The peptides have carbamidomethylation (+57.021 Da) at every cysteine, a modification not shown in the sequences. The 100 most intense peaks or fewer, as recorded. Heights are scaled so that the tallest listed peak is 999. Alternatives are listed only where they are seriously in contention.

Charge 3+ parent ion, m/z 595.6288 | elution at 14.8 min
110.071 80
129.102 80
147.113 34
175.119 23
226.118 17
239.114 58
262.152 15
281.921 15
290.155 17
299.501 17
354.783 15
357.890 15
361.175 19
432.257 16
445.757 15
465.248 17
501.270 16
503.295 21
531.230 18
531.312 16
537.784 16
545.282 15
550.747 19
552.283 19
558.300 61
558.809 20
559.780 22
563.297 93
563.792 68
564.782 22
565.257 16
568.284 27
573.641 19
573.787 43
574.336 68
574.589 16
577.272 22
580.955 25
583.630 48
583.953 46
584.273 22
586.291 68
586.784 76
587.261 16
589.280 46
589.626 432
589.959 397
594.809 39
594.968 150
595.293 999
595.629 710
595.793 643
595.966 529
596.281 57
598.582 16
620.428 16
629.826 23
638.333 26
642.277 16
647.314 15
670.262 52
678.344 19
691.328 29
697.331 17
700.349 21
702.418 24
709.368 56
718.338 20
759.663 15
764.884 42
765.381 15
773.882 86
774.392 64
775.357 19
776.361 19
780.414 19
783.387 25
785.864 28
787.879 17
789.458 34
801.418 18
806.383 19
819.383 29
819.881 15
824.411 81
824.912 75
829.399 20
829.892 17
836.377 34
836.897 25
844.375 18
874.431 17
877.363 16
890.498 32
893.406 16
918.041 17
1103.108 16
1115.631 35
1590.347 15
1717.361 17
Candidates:
* HTEAACPQTSKAAGLSR (prob. 0.99)
Molecular formula: C72H121N25O26S | Error: +0.6 ppm | Bond coverage: 13 of 16 | Neutral mass: 1783.865 Da | Order not fixed by the main ion series: P7-Q8, G14-L15
Assignments:
110.071 → immonium H
175.119 → y1
226.118 → internal-PQ
239.114 → b2
262.152 → y2
432.257 → y4
445.757 → y9^2+
501.270 → y10-NH3^2+
503.295 → y5
574.336 → y6
589.626 → prec-H2O^3+
589.959 → prec-H2O^3+ isotope
595.629 → prec^3+
595.966 → prec^3+ isotope
638.333 → y12^2+
670.262 → b6
700.349 → y14-H2O^2+
702.418 → y7
709.368 → y14^2+
764.884 → y15-H2O^2+
765.381 → y15-H2O^2+ isotope
773.882 → y15^2+
789.458 → y8
824.411 → y16^2+
824.912 → y16^2+ isotope
877.363 → b8-H2O
890.498 → y9
1115.631 → y11

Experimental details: Experimental condition: run type: standard. Fragmentation mode: HCD. These are synthetic peptides, not a digest.